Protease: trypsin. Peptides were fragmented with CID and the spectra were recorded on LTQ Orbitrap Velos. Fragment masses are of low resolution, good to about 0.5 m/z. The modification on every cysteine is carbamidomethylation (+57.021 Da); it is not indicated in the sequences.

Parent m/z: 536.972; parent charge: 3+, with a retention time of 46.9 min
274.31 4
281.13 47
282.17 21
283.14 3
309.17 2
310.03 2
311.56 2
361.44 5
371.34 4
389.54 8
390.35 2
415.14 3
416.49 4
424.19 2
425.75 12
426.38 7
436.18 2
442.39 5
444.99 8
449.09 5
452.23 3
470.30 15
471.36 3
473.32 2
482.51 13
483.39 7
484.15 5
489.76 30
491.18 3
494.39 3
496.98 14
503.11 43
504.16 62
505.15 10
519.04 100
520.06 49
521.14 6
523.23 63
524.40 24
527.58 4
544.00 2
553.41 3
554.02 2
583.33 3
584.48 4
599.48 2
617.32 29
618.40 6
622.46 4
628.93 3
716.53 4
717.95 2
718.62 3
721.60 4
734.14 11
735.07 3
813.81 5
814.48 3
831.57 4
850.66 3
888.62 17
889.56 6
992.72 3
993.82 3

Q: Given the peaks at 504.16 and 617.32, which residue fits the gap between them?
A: A residue mass of 113.08, that of leucine or isoleucine (L/I), matches the observed gap of 113.16.

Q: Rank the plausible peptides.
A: AAPIAVVVGDVLDDVR
Estimated probability: 0.99

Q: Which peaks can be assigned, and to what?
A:
274.31: y2
424.19: b5
494.39: y9++
496.98: b11++
504.16: y4
505.15: y4 iso1
523.23: b6
524.40: b6 iso1
617.32: y5
618.40: y5 iso1
622.46: b7
628.93: y12++
716.53: y6
721.60: b8
734.14: y14++
888.62: y8
889.56: y8 iso1